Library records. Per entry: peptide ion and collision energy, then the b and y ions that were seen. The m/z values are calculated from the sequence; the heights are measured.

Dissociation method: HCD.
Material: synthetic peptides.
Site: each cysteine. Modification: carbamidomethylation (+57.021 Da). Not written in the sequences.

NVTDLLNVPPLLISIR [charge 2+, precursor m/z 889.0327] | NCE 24
(214.12) 5 b2
(315.17) 2 b3
(375.24) 4 y3
(430.19) 7 b4
(454.80) 1 y8^2
(488.32) 3 y4
(543.28) 9 b5
(601.40) 2 y5
(656.36) 10 b6
(770.40) 6 b7
(811.54) 2 y7
(869.47) 24 b8
(908.59) 100 y8
(1007.66) 14 y9
(1121.70) 26 y10
(1234.79) 14 y11
(1347.87) 3 y12
(1462.90) 3 y13
(1563.95) 2 y14

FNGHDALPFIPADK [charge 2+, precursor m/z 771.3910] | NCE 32
(147.11) 7 y1
(262.14) 16 y2
(333.18) 6 y3
(426.70) 2 b8^2
(430.23) 100 y4
(456.20) 4 b4
(543.31) 6 y5
(571.23) 7 b5
(612.32) 6 y11^2
(640.84) 3 y12^2
(642.26) 13 b6
(697.86) 2 y13^2
(755.35) 29 b7
(787.43) 23 y7
(852.40) 2 b8
(900.52) 4 y8
(971.56) 3 y9
(999.47) 10 b9
(1086.58) 6 y10
(1112.55) 10 b10
(1280.64) 1 b12

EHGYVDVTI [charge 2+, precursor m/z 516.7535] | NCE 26
(132.10) 49 y1
(233.15) 78 y2
(267.11) 6 b2
(324.13) 2 b3
(332.22) 1 y3
(351.15) 3 b6^2
(400.68) 5 b7^2
(451.21) 16 b8^2
(487.19) 6 b4
(586.26) 11 b5
(701.29) 43 b6
(800.36) 100 b7
(901.41) 41 b8

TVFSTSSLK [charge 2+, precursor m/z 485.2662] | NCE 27
(147.11) 2 y1
(201.12) 30 b2
(347.23) 2 y3
(348.19) 2 b3
(385.21) 4 y7^2
(434.26) 2 y4
(535.31) 6 y5
(622.34) 17 y6
(769.41) 100 y7
(868.48) 2 y8

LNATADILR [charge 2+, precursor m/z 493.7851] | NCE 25
(175.12) 4 y1
(228.13) 69 b2
(288.20) 5 y2
(299.17) 23 b3
(380.22) 2 y7^2
(400.22) 5 b4
(401.29) 8 y3
(437.24) 5 y8^2
(471.26) 1 b5
(516.31) 21 y4
(587.35) 71 y5
(688.40) 56 y6
(759.44) 100 y7
(873.48) 24 y8

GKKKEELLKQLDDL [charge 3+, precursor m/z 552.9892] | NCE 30
(132.10) 66 y1
(186.12) 16 b2
(247.13) 38 y2
(314.22) 3 b3
(350.70) 6 b6^2
(362.16) 3 y3
(407.25) 22 b7^2
(463.79) 12 b8^2
(527.83) 9 b9^2
(543.81) 3 y9^2
(591.86) 16 b10^2
(648.41) 25 b11^2
(672.37) 9 y11^2
(700.40) 6 b6
(705.92) 50 b12^2
(731.39) 16 y6
(736.42) 12 y12^2
(763.43) 100 b13^2
(813.48) 6 b7
(844.48) 9 y7
(926.57) 9 b8

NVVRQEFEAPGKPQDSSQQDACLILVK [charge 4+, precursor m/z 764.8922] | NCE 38
(147.11) 63 y1
(214.12) 36 b2
(246.18) 46 y2
(313.19) 8 b3
(359.27) 57 y3
(363.70) 8 b6^2
(437.23) 4 b7^2
(469.29) 15 b4
(472.35) 25 y4
(501.75) 7 b8^2
(530.30) 4 y9^2
(585.43) 20 y5
(597.35) 14 b5
(681.36) 3 y12^2
(709.35) 20 b19^3
(726.39) 80 b6
(745.46) 23 y6
(816.50) 22 y7
(848.43) 7 b15^2
(862.41) 3 b23^3
(873.46) 42 b7
(931.53) 30 y8
(935.46) 4 b17^2
(992.51) 3 y18^2
(1002.50) 100 b8
(1059.59) 12 y9
(1073.54) 71 b9
(1170.59) 6 b10
(1227.61) 10 b11
(1355.71) 22 b12
(1701.85) 4 y15

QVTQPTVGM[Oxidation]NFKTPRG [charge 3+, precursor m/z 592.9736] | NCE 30
(228.13) 11 b2
(329.18) 10 b3
(410.23) 2 y7^2
(430.24) 7 y4
(457.24) 1 b4
(512.26) 11 y9^2
(558.34) 4 y5
(561.79) 8 y10^2
(612.31) 8 y11^2
(660.84) 100 y12^2
(705.40) 1 y6
(724.86) 2 b13^2
(775.39) 17 y14^2
(819.45) 3 y7
(966.48) 1 y8
(1023.50) 5 y9
(1122.57) 1 y10
(1320.67) 4 y12